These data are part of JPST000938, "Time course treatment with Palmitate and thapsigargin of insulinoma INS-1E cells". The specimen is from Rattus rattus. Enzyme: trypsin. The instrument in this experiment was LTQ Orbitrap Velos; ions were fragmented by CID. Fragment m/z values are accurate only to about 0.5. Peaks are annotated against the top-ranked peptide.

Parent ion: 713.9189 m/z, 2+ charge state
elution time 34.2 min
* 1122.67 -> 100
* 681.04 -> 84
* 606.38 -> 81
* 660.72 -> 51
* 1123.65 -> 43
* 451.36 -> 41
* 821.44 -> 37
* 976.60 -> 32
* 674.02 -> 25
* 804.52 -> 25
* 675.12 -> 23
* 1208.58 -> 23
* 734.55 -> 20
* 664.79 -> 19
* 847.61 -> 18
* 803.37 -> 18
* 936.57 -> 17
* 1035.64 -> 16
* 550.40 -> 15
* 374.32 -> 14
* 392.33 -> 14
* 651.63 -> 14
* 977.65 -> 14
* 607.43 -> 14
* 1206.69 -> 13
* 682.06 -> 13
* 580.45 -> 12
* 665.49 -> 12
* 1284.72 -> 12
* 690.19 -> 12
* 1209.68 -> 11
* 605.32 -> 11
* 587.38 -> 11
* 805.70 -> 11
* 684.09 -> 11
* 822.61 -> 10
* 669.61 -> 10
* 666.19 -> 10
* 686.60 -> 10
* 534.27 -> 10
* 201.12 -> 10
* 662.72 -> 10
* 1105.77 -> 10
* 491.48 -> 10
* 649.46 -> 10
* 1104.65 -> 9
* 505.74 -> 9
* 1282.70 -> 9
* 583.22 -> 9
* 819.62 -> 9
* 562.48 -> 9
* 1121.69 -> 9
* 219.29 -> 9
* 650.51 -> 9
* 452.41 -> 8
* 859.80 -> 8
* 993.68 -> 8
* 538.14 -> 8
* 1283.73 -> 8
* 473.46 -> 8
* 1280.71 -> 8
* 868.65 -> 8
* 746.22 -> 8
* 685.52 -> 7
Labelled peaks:
451.36,y1
580.45,y2
821.44,y4
936.57,y5
1035.64,y6
392.33,b1
491.48,b2
606.38,b3
734.55,b4
847.61,b5
976.60,b6
804.52,y4-NH3
473.46,b2-H2O
452.41,y1 13C
607.43,b3 13C
805.70,y4-NH3 13C
822.61,y4 13C
977.65,b6 13C
Top hit: (itraq8)-SVDQLEK(itraq8) (99%)
PTMs: an iTRAQ 8-plex tag on the N-terminus and an iTRAQ 8-plex tag on K7 | Elemental formula: C48[13C]14H107N15[15N]2O20 | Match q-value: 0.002